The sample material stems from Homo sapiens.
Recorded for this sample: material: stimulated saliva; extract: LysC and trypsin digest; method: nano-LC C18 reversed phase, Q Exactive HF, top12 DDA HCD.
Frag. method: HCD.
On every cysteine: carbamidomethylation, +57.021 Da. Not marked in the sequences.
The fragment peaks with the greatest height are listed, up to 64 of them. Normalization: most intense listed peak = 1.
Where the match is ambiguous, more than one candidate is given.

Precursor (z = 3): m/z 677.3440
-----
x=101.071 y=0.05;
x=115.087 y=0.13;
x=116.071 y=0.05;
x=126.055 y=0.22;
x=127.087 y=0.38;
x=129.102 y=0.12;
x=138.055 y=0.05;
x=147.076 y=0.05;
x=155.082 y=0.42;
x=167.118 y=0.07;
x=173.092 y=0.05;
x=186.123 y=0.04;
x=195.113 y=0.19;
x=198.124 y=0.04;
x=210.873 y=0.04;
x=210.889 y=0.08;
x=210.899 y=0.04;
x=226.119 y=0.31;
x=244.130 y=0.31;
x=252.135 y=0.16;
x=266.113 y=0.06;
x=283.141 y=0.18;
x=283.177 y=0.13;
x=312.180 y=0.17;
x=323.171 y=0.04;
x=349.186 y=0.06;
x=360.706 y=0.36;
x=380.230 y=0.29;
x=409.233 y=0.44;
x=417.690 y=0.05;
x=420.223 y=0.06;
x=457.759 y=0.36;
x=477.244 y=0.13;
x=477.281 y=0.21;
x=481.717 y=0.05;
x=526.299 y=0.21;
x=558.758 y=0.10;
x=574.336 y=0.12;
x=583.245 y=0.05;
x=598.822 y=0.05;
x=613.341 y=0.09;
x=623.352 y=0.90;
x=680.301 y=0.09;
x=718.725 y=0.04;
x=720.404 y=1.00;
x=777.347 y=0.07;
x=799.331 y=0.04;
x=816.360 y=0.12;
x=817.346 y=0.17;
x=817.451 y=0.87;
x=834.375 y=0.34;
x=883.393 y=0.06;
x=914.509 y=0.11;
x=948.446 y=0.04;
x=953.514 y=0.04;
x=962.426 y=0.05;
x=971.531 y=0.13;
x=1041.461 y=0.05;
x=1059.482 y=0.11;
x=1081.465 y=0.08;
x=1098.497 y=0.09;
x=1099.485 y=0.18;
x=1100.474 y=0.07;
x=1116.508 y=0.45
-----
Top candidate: N[+0.9840]GGQPPPGQPKGPPPPPGQPQ, 55%
Neutral mass: 2029.010 Da
Annotated peaks:
mz,ion
101.071,immonium Q
147.076,y1
226.119,y2-H2O
244.130,y2
598.822,y12^2
816.360,b9-H2O
817.346,b9-NH3
834.375,b9